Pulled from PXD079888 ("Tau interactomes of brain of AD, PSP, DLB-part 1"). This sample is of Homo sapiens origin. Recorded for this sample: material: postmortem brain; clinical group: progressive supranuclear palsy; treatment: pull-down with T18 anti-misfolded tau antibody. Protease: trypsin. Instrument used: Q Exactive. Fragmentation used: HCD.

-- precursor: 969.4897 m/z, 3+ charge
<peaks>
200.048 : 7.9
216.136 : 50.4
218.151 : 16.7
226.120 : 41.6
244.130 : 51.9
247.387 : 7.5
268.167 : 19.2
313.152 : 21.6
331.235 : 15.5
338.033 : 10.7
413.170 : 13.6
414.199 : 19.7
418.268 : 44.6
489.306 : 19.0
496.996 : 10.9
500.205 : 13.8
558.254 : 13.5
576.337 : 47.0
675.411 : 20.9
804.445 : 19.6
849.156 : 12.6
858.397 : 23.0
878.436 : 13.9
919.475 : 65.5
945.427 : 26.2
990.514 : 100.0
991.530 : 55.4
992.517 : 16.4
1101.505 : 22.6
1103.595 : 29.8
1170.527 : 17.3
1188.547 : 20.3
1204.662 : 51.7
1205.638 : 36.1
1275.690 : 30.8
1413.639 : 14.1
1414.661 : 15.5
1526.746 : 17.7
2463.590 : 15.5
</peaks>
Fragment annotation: 218.15 -> y2 | 226.12 -> int PQ | 313.15 -> int SPQ | 331.24 -> y3 | 418.27 -> y4 | 489.31 -> y5 | 576.34 -> y6 | 675.41 -> y7 | 804.45 -> y8 | 919.48 -> y9 | 990.51 -> y10 | 1103.60 -> y11 | 1204.66 -> y12 | 1275.69 -> y13
Peptide call: NVSSTGSIDMVDSPQLATLADEVSASLAK (0.90)
Mods: none | Theoretical neutral mass: 2905.4226 Da | Intensity explained: 50% | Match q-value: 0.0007 | Organism: Homo sapiens | Peptide ends: one end was not made by the enzyme | Order not fixed by the main ion series: N1-L16, A28-K29